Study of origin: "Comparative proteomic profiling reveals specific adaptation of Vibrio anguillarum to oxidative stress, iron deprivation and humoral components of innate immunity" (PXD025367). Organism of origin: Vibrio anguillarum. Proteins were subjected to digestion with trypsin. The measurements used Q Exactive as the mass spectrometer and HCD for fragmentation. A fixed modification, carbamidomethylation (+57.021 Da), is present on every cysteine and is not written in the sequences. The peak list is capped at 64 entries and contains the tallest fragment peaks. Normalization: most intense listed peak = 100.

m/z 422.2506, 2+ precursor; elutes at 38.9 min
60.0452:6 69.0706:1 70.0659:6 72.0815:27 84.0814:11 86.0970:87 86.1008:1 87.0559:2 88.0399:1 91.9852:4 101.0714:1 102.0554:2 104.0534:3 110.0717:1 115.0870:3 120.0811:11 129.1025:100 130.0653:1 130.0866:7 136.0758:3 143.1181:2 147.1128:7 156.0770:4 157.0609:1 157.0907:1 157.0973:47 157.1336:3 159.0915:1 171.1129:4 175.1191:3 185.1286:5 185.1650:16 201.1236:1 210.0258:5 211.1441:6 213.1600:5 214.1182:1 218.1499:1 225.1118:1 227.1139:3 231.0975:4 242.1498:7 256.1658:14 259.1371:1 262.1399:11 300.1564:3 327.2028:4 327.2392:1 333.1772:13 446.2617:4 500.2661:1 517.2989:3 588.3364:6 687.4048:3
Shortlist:
1. [+43.0058]-IVAAIADK (90%)
Modifications: carbamylation on the N-terminus
Monoisotopic mass: 842.4862 Da
Matched intensity: 78%
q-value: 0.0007
Order not shown by the fragments: none
Ion assignments: 147.11 is y1; 262.14 is y2; 333.18 is y3; 446.26 is y4; 517.30 is y5; 588.34 is y6; 687.40 is y7; 157.10 is b1; 256.17 is b2; 327.20 is b3; 130.09 is y1-NH3; 129.10 is a1; 143.12 is VA-CO internal; 157.13 is AI-CO internal; 171.11 is VA internal; 185.13 is AI internal; 242.15 is VAA internal; 300.16 is IAD internal; 72.08 is immonium V; 84.08 is immonium K-NH3; 86.10 is immonium L/I; 88.04 is immonium D